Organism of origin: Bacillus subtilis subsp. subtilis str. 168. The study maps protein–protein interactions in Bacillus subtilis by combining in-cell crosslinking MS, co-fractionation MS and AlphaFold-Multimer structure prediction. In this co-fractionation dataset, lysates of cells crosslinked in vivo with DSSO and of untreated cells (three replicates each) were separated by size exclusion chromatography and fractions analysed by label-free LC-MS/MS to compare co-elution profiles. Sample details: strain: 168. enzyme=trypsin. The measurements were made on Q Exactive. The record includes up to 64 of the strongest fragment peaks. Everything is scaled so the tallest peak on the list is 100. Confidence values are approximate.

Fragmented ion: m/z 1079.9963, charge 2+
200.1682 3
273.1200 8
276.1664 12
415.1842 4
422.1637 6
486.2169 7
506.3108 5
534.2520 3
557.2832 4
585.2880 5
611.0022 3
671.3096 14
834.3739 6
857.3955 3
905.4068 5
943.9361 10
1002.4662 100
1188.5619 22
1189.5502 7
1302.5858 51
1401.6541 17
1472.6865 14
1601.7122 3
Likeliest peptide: TGNPSTEAVNWPAYHEETR - very high, 99%
Mods: none
Molecular formula: C93H135N27O33
Theoretical neutral mass: 2157.9716 Da
Precursor error: +3.0 ppm
Matched intensity: 83%
Cleavages seen: 10 of 18
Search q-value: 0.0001
From protein: Para-nitrobenzyl esterase (pnbA, P37967)
Species: Bacillus subtilis
Observed mass: 2157.978 Da
Fragment assignments:
b3: 273.1200
y2: 276.1664
int(PSTE): 415.1842
int(PSTEA): 486.2169
y4: 534.2520
int(PSTEAV): 585.2880
y5: 671.3096
y6: 834.3739
b9: 857.3955
y7: 905.4068
y16(2+): 943.9361
y8: 1002.4662
y10: 1302.5858
y11: 1401.6541
y12: 1472.6865